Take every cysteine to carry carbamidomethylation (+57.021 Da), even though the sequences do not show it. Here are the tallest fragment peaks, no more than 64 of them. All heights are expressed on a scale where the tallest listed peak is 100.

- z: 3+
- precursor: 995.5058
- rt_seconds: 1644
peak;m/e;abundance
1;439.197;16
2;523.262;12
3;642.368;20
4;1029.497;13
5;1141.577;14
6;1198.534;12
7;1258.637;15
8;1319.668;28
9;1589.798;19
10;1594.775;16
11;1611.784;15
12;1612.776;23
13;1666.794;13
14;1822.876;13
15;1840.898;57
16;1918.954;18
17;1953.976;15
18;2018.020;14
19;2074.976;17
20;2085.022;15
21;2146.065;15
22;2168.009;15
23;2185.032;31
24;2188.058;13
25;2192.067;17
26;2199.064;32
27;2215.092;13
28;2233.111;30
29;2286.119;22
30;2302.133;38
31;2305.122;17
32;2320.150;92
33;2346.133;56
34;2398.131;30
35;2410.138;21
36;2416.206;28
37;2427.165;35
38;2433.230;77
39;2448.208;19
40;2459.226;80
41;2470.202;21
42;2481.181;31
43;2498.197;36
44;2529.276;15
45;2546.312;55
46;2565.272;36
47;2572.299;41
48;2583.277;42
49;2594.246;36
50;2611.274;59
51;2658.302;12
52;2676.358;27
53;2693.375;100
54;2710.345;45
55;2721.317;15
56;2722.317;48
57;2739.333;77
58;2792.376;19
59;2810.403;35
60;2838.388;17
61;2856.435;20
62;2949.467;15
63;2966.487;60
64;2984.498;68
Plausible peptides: {"QYFLLSSQVGLHPEYREDLEALQVK + a sodium ion in place of a proton (+21.982 Da) (site open)": "fairly confident"}
Protein match: Exostosin-2 (EXT2, Q93063); Protein positions: 251-275; Taxon: Homo sapiens; Measured neutral mass: 2983.496 Da
Assigned peaks: [(1611.784, "y13"), (1918.954, "y16"), (2018.020, "y17"), (2146.065, "y18"), (2233.111, "y19"), (2320.150, "y20"), (2433.230, "y21"), (2546.312, "y22"), (2693.375, "y23"), (2856.435, "y24"), (439.197, "b3"), (2185.032, "b18"), (2427.165, "b20"), (2498.197, "b21"), (2611.274, "b22"), (2739.333, "b23"), (2838.388, "b24"), (1594.775, "y13-NH3"), (2215.092, "y19-H2O"), (2302.133, "y20-H2O"), (2416.206, "y21-NH3"), (2529.276, "y22-NH3"), (2676.358, "y23-NH3"), (2168.009, "b18-NH3"), (2410.138, "b20-NH3"), (2481.181, "b21-NH3"), (2594.246, "b22-NH3"), (2721.317, "b23-H2O"), (2722.317, "b23-NH3"), (2470.202, "a21"), (2583.277, "a22"), (2810.403, "a24"), (2984.498, "prec"), (1612.776, "y13 iso1")]

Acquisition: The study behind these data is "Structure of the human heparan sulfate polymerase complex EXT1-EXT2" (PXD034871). The material is from Homo sapiens. Recorded for this sample: strain: FreeStyle 293-F; material: purified recombinant protein complex (EXT1-EXT2); genotype: co-expression of N-terminally truncated EXT1 and EXT2 (His-tagged, secreted); extract: in-gel trypsin digest. Peptides were produced with trypsin as the protease. Spectra were acquired on Q Exactive.